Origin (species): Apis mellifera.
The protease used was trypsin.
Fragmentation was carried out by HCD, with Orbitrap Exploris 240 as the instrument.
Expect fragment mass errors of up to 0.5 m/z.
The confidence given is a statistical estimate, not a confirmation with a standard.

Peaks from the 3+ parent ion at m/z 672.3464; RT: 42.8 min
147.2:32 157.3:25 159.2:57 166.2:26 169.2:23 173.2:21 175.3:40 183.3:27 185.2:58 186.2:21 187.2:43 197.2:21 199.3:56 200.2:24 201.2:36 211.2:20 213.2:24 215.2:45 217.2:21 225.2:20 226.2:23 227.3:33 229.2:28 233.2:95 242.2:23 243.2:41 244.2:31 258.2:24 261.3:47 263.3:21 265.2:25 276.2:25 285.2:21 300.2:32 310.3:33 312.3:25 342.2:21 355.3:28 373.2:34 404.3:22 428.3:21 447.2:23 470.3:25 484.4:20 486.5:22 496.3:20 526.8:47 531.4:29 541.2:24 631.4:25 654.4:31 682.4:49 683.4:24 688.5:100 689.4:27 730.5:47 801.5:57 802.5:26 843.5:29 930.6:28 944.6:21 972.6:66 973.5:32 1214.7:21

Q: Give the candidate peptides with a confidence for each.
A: RPSMEELELELGNIQTR [0.99]

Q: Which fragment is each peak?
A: y1-H2O = 157.3; y1 = 175.3; a2 = 226.2; y2-H2O = 258.2; y2 = 276.2; y3 = 404.3; y5 = 631.4; y6 = 688.5; y6 13C = 689.4; b6 = 730.5; y7 = 801.5; y7 13C = 802.5; b7 = 843.5; y8 = 930.6; b8 = 972.6; b8 13C = 973.5; b10 = 1214.7

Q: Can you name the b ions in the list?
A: b6, b7, b8 and b10.

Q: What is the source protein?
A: Uncharacterized protein LOC412196 (LOC412196, A0A7M7R7X5), residues 353 to 369.